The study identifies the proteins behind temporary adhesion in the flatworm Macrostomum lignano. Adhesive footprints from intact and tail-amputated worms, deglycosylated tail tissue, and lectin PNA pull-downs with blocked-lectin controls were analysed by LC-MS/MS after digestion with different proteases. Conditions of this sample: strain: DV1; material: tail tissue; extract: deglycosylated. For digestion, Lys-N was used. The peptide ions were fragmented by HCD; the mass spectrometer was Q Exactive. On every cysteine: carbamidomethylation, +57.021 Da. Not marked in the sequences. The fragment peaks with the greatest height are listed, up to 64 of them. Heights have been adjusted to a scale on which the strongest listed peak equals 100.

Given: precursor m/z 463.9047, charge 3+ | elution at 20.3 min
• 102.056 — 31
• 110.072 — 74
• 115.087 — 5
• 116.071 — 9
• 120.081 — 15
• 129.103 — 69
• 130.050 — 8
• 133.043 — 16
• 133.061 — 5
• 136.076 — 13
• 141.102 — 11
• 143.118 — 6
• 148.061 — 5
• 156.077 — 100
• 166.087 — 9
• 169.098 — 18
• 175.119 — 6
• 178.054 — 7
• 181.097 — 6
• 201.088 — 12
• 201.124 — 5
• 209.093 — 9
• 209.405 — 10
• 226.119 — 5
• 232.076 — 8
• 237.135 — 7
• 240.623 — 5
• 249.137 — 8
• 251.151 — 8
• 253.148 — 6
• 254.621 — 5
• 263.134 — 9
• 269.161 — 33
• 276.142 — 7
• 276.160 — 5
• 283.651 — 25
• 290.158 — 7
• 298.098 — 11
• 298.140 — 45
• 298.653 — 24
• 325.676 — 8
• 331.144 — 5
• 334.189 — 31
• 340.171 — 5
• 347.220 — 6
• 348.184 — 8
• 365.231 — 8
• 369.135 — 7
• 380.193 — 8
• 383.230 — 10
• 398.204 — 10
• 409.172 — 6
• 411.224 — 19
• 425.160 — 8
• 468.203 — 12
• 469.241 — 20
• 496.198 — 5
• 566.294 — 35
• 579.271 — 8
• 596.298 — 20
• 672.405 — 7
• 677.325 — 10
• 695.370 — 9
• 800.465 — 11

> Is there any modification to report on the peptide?
Negative.

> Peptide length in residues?
12 amino acid residues.

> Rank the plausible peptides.
KVHCAVEPAELH, confident

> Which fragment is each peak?
102.06 -> imm(E), 110.07 -> imm(H), 133.04 -> imm(C(cam)), 141.10 -> internal-PA-CO, 156.08 -> y1, 169.10 -> internal-PA, 201.09 -> internal-AE, 226.12 -> y4-H2O^2+, 232.08 -> internal-CA, 237.14 -> internal-VH, 251.15 -> y2-H2O, 254.62 -> b4-NH3^2+, 263.13 -> b4^2+, 269.16 -> y2, 283.65 -> y5^2+, 298.10 -> internal-HC, 298.14 -> internal-EPA, 298.65 -> b5^2+, 331.14 -> internal-CAV, 347.22 -> b3-H2O, 348.18 -> b6^2+, 365.23 -> b3, 369.14 -> internal-HCA, 380.19 -> y3-H2O, 398.20 -> y3, 411.22 -> internal-PAEL, 468.20 -> internal-VHCA, 469.24 -> y4, 566.29 -> y5, 579.27 -> b5-NH3, 596.30 -> b5, 677.33 -> y6-H2O, 695.37 -> b6

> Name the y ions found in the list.
y1, y2, y3, y4 and y5.

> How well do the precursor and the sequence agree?
Computed m/z 463.9030, giving +3.7 ppm error.

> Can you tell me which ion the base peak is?
The signal at m/z 156.077 corresponds to y1, namely the last residue (H), charge 1+.

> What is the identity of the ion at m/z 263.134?
m/z 263.134 is due to b4^2+, that is, the first 4 residues (KVHC), charge 2+.